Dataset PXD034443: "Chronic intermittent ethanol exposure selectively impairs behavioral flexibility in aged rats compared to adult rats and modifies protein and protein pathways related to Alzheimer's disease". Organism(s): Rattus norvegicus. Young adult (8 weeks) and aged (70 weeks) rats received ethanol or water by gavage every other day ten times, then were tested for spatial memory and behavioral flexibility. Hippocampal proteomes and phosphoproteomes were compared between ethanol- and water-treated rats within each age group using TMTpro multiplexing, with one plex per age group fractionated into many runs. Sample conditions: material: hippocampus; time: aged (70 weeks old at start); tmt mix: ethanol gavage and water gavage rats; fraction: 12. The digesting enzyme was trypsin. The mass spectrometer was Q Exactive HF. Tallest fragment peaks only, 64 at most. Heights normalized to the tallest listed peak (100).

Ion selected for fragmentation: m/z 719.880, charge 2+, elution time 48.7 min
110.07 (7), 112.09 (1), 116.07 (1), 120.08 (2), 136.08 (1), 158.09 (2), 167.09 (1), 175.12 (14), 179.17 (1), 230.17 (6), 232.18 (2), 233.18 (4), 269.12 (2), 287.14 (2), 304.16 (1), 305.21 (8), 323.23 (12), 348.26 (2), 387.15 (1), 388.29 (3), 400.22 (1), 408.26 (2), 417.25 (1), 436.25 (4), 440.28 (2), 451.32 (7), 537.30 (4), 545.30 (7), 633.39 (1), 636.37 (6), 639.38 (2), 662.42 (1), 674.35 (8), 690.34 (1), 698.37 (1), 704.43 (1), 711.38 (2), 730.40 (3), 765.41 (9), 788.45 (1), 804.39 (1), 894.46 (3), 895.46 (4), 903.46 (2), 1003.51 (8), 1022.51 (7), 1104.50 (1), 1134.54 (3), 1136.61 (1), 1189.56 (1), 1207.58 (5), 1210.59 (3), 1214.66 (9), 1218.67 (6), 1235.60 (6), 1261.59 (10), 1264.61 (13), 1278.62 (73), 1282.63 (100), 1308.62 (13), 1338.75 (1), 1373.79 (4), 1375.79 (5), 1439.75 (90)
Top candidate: [+304.2071]-MTVEEQLER
Assignment confidence: high
Monoisotopic mass: 1437.7458 Da; Matched intensity: 18%; Backbone bonds with an ion: 8 of 8; Taxon: Rattus norvegicus; Order taken from the database: none
Ion assignments:
112.09,imm R-17
158.09,y1-17
175.12,y1
287.14,y2-17
304.16,y2
305.21,tag ion
400.22,y3-17
408.26,a1
417.25,y3
436.25,b1
537.30,b2
545.30,y4
636.37,b3
674.35,y5
765.41,b4
894.46,b5
1003.51,y8
1022.51,b6